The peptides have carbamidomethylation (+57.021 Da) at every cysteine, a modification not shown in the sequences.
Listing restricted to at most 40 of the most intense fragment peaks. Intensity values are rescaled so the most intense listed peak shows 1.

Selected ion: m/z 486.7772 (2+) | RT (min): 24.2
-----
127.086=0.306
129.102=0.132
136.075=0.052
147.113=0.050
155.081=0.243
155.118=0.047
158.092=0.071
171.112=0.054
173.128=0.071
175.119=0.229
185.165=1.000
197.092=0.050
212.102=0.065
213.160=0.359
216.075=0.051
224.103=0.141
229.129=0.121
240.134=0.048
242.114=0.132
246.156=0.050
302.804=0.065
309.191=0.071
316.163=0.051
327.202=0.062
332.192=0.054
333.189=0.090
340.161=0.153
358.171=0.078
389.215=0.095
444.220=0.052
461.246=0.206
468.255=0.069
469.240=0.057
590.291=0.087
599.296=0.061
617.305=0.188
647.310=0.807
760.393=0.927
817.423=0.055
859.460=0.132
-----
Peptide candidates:
1. IVIGEQSAR [99%]
Elemental formula: C41H73N13O14
Theoretical neutral mass: 971.5400 Da
Bonds covered: 8 of 8
Protein's organism: Proteus mirabilis
Neutral mass: 971.540 Da
Order not fixed by the main ion series: none
Ions assigned:
y_1-NH3	158.092
int(IG)	171.112
y_1	175.119
a_2	185.165
b_2	213.160
y_2-NH3	229.129
y_2	246.156
y_3-NH3	316.163
y_3	333.189
y_4-NH3	444.220
y_4	461.246
y_5	590.291
y_6	647.310
y_7	760.393
y_8	859.460
Looks chimeric with: GPSIMPGGQK/2 at m/z 486.25, with y_1 147.113, b_2 155.081, b_3 242.114, y_3 332.192, y_4 389.215, y_6 617.305, y_8 817.423

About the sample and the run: Species listed for the study: Candida albicans and Proteus mirabilis HI4320. Sample conditions: strain: HI4320; medium: KBM cell culture medium; treatment: none (unconditioned medium); time: 5 h. The proteins underwent trypsin digestion. Mass spectrometer: Q Exactive HF.